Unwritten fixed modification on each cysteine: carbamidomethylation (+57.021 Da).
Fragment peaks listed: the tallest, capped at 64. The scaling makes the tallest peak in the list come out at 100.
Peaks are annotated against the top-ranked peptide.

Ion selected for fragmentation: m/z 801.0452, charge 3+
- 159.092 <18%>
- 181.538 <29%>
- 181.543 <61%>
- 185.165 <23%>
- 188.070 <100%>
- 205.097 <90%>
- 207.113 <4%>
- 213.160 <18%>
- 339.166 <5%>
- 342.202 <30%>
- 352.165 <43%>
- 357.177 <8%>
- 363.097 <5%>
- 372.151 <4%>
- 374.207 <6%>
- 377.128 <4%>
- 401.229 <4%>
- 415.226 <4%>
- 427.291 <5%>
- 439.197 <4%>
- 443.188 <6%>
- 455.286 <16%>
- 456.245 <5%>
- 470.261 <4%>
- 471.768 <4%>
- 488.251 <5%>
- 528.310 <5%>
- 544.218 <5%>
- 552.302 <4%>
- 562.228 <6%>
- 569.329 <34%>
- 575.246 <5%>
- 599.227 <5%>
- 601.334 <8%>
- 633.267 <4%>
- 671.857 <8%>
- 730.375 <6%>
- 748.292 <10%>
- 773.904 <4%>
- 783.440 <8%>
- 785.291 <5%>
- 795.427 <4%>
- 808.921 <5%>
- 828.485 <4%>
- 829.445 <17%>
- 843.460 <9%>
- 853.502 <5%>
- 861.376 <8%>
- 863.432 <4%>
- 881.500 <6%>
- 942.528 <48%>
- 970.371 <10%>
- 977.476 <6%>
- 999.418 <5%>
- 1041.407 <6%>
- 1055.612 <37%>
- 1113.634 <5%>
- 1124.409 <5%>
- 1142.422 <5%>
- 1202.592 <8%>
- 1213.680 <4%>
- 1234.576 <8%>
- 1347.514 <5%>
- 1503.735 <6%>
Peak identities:
205.097 y1 +W
352.165 y2 +F
439.197 y3 +S
599.227 y4 +C
785.291 y6 +AD
970.371 y9 +GGA
1041.407 y10 +A
213.160 b2 +VI
342.202 b3 +E
455.286 b4 +I
569.329 b5 +N
829.445 b7 +PY
942.528 b8 +L
1055.612 b9 +L
1213.680 b11 +GT
552.302 b5-NH3
185.165 a2
427.291 a4
339.166 EIN-H2O internal
357.177 EIN internal
363.097 DCS internal
374.207 PYL internal
470.261 IEIN internal
488.251 INPY internal
159.092 immonium W
Ranked matches:
1) VIEINPYLLGTM(ox)AGGAADCSFW - 0.99
PTMs: oxidation on M12; Molecular formula: C108H161N25O33S2; Precursor mass error: +0.3 ppm; Matched intensity: 54%; Bond coverage: 15 of 21; From protein: Proteasome subunit beta type-5 (PSMB5, P28074); Residues: 93-114; Species: Homo sapiens; Neutral mass: 2400.114 Da; Specificity: one end was not made by the enzyme; Residues whose order the peaks leave open: V1-I2, P6-Y7, G10-T11, G14-A16, A17-D18

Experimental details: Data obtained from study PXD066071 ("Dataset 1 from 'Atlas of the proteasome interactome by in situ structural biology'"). Source organism: Homo sapiens. The digesting enzyme was trypsin. Run on Orbitrap Eclipse.